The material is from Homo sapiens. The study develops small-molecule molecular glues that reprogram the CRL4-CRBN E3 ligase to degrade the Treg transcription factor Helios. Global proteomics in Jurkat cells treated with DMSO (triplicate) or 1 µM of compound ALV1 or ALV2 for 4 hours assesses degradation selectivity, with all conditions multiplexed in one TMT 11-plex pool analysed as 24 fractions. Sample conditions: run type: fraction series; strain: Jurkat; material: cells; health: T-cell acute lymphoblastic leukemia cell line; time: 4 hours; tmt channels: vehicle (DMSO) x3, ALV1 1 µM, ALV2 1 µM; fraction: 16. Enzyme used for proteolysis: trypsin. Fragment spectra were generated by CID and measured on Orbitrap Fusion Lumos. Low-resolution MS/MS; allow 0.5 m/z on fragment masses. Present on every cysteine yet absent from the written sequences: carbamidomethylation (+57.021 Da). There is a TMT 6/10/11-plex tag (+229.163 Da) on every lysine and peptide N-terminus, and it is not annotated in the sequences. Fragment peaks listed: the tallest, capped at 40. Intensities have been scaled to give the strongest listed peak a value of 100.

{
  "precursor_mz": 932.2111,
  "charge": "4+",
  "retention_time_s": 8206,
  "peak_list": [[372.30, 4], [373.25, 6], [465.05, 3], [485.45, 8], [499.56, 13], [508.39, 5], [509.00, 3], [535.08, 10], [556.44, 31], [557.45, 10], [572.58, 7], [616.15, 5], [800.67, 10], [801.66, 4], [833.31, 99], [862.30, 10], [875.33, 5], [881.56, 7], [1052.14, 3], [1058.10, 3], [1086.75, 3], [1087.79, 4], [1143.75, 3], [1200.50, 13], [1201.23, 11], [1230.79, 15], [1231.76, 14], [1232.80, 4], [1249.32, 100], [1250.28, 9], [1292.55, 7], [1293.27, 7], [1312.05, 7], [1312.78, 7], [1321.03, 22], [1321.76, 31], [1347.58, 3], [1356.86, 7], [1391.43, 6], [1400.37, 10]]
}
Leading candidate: AAIAPFQSAGSPPELQGLPELHEECEGNHPSAR - strong, 90%
Modifications: only the fixed ones
Elemental formula: C158[13C]4H250N45[15N]O53S
Explained intensity: 29%
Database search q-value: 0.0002
Source protein: Neuroepithelial cell-transforming gene 1 protein (NET1, Q7Z628)
Position in protein: 498-530
Organism: Homo sapiens
Measured neutral mass: 3724.815 Da
Order taken from the database: A1-A2, P5-F6, Q7-A9, P13-L18, P19-R33
Explained peaks:
  372.30 b2+
  485.45 b3+
  556.44 b4+
  557.45 b4+ M+1
  800.67 b6+
  801.66 b6+ M+1
  881.56 y15++
  1086.75 b9+
  1143.75 b10+
  1200.50 y21++
  1230.79 b11+
  1231.76 b11+ M+1
  1292.55 y23++
  1321.03 y24++